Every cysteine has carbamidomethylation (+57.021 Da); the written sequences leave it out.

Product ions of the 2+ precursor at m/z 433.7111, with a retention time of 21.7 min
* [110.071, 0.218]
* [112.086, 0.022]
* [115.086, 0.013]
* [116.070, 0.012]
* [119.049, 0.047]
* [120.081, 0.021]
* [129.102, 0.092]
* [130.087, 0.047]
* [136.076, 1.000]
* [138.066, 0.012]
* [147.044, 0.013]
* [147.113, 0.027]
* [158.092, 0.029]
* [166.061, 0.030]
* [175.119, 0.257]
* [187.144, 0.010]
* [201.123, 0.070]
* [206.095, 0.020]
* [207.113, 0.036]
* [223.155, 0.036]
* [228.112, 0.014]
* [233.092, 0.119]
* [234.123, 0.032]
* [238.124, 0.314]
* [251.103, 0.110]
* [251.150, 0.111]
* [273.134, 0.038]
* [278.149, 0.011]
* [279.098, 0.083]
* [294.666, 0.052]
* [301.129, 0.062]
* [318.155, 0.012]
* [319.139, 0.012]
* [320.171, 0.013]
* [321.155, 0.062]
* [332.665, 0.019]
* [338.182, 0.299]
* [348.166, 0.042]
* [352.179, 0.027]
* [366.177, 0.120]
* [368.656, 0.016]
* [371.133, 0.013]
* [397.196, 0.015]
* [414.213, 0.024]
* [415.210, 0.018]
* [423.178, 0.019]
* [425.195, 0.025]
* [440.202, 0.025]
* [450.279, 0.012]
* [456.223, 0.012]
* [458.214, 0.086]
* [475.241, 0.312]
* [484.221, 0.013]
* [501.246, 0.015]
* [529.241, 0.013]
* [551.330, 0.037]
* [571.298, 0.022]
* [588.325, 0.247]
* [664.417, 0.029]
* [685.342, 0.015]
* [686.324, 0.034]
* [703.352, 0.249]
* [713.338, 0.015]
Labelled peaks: 175.119 y1 +R, 338.182 y2 +Y, 475.241 y3 +H, 588.325 y4 +L, 294.666 y4 2+, 703.352 y5 +D, 352.179 y5 2+, 279.098 b2 +YD, 529.241 b4 +LH, 158.092 y1-NH3, 320.171 y2-H2O, 321.155 y2-NH3, 458.214 y3-NH3, 571.298 y4-NH3, 685.342 y5-H2O, 686.324 y5-NH3, 251.103 a2, 501.246 a4, 425.195 precursor-NH3 2+, 223.155 int LH-CO, 251.150 int LH, 273.134 int HY-CO, 301.129 int HY, 366.177 int DLH, 414.213 int LHY, 110.071 immonium H, 112.086 immonium R-NH3, 136.076 immonium Y
Candidate: YDLHYR, 99%
Formula: C40H55N11O11
Monoisotopic mass: 865.4083 Da
Precursor error: -0.7 ppm
Cleavages seen: 5 of 5
Measured neutral mass: 865.408 Da

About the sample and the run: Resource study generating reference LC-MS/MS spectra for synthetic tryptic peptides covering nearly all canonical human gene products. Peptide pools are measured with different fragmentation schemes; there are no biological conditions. Recorded for this sample: run type: standard. The technique used to fragment the peptides was HCD. Sample: chemically synthesised peptides.